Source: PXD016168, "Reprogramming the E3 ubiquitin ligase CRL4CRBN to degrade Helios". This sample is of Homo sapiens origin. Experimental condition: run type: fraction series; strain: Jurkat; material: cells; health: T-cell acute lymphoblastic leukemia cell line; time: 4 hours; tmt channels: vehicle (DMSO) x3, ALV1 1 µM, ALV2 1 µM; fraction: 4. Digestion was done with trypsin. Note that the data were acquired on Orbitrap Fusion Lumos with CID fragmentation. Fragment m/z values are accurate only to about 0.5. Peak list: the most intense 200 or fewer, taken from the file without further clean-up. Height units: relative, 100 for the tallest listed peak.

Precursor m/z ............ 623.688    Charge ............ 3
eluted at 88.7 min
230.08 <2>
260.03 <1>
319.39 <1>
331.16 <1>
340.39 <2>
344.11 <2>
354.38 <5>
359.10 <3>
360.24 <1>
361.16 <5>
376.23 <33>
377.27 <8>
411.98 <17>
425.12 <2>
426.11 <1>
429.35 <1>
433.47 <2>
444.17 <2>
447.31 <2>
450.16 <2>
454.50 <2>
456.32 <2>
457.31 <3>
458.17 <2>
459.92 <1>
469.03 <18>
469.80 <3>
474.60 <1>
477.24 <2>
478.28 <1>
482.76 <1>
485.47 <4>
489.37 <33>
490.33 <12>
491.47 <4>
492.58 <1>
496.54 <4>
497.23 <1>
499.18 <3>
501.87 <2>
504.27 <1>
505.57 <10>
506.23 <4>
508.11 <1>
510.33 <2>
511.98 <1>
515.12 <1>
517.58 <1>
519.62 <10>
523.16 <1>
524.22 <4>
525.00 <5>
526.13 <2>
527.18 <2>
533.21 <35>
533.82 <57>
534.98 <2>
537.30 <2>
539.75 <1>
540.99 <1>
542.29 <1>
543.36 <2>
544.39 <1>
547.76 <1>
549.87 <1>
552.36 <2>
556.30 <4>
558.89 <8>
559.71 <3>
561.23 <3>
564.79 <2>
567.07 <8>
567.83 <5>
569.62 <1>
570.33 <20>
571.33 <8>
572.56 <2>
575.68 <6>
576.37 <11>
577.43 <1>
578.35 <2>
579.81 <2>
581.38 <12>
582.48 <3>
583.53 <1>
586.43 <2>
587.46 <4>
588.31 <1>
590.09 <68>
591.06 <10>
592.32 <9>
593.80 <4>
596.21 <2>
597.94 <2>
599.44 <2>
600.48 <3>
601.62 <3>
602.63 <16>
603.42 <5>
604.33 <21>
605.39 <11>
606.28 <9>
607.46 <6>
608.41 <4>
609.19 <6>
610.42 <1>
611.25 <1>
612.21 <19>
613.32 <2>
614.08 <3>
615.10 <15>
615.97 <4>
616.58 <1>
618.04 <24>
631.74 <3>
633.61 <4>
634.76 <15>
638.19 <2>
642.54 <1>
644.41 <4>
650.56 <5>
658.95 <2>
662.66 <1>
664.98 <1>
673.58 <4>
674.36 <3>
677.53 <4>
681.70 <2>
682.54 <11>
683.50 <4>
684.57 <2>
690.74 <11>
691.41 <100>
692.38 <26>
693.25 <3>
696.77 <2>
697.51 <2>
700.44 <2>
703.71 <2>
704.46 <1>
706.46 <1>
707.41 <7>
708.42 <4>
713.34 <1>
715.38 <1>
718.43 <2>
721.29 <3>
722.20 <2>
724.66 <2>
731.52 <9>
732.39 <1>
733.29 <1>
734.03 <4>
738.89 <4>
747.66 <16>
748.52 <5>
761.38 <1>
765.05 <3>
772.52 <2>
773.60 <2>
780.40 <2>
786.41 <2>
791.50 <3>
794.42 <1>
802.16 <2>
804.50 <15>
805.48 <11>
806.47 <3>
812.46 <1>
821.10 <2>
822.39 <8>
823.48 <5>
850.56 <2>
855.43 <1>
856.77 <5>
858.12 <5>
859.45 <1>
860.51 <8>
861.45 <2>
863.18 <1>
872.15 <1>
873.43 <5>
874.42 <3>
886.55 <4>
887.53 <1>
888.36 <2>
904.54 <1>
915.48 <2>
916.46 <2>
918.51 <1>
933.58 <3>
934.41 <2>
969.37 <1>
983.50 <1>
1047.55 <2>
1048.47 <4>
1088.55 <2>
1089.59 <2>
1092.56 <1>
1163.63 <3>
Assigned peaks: 376.23: y1 +K[+229.1629]; 489.37: y2 +L; 604.33: y3 +D; 691.41: y4 +S; 804.50: y5 +L; 933.58: y6 +E; 457.31: b2 +[+229.1629]-NL; 570.33: b3 +L; 707.41: b4 +H; 822.39: b5 +D; 411.98: b5++; 469.03: b6++ +N; 533.21: b7++ +E; 590.09: b8++ +L; 690.74: b10++ +SD; 747.66: b11++ +L; 618.04: p-H2O+++; 377.27: y1 isotope; 490.33: y2 isotope; 571.33: b3 isotope; 605.39: y3 isotope; 692.38: y4 isotope; 708.42: b4 isotope; 823.48: b5 isotope; 934.41: y6 isotope
Top candidate: [+229.1629]-NLLHDNELSDLK[+229.1629] [0.99]
Modified residues: a TMT 6/10/11-plex tag on the N-terminus and a TMT 6/10/11-plex tag on K12; Theoretical neutral mass: 1868.0409 Da; Share of listed intensity explained: 46%; Source protein: BRCA1-associated RING domain protein 1 (BARD1, Q99728); Position in protein: 113-124; Observed mass: 1868.042 Da; Stretches of unproven order: N1-L2